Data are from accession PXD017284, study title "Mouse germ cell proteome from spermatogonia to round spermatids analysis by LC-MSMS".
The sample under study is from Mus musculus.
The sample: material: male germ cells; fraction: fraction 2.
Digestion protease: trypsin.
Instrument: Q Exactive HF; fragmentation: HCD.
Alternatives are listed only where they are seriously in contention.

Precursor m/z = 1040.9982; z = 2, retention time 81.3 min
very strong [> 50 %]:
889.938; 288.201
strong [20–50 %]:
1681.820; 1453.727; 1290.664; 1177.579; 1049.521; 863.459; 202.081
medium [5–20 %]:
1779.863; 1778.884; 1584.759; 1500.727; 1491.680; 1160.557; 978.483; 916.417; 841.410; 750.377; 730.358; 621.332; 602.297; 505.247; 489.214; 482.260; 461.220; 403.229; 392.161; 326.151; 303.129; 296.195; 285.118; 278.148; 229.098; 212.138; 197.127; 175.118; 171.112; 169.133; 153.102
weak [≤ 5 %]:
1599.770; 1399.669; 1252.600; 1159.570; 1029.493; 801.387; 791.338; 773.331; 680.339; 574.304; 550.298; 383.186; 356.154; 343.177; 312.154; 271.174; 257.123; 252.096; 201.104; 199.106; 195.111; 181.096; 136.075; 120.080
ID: SNTPPMYLQADIEAFDIR
Certainty: very strong, 99%
Also possible: n/a
Modified residues: none
Formula: C92H141N23O30S
Monoisotopic mass: 2079.9935 Da
Mass error: -5.6 ppm
Bond coverage: 16 of 17
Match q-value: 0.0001
Measured neutral mass: 2079.982 Da
What each peak is:
Imm-F	120.080
Imm-Y	136.075
y1	175.118
int(TP-H2O)	181.096
int(PP)	195.111
int(TP)	199.106
int(PM-CO)	201.104
b2	202.081
int(PM)	229.098
y2-NH3	271.174
b3-H2O	285.118
y2	288.201
b3	303.129
int(PPM)	326.151
int(PMY)	392.161
y3	403.229
int(PPMY)	489.214
int(PMYL)	505.247
y4	550.298
int(PPMYL)	602.297
y5	621.332
int(PPMYLQ)	730.358
y6	750.377
b7-H2O	773.331
b7	791.338
y14 2+	841.410
y7	863.459
y15 2+	889.938
y8	978.483
y9	1049.521
y10-H2O	1159.570
y10-NH3	1160.557
y10	1177.579
y11	1290.664
y12	1453.727
y13	1584.759
y14	1681.820
y15	1778.884
Looks chimeric with: VADPVVTFC(cam)ETVVETSSLK/2 at m/z 1041.03, with b2 171.112, b5 482.260, y11 1252.600, y12 1399.669, y13 1500.727